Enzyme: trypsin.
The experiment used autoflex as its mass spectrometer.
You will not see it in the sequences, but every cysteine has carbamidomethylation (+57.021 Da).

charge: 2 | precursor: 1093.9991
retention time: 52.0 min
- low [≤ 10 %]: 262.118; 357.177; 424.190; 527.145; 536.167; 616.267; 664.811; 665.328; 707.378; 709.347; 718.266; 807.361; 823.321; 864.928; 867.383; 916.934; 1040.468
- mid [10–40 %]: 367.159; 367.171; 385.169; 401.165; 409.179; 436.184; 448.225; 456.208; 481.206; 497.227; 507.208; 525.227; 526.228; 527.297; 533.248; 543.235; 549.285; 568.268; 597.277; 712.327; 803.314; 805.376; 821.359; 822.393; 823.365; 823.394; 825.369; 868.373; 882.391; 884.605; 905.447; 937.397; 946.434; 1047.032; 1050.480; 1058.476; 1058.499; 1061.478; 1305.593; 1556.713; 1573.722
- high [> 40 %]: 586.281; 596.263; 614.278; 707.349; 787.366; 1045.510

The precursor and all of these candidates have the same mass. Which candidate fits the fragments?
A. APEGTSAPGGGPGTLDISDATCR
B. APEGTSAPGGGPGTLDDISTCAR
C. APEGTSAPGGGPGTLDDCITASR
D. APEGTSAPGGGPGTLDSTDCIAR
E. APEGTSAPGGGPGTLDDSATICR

Which one? E, APEGTSAPGGGPGTLDDSATICR. Matched b and y ions per candidate: 13 for A, 14 for B, 14 for C, 13 for D and 16 for E.

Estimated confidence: very high
Peak assignments: 357.177 [TSAP internal], 385.169 [PEGT internal], 448.225 [y3+], 456.208 [b5+], 525.227 [b6-H2O+], 543.235 [b6+], 549.285 [y4+], 586.281 [a7+], 596.263 [b7-H2O+], 614.278 [b7+], 707.349 [y6+], 787.366 [y16++], 807.361 [b10-H2O+], 822.393 [y7+], 825.369 [b10+], 882.391 [b11+], 916.934 [y19++], 937.397 [y8+], 1050.480 [y9+], 1058.476 [y22++], 1305.593 [y12+], 1556.713 [y16-NH3+], 1573.722 [y16+]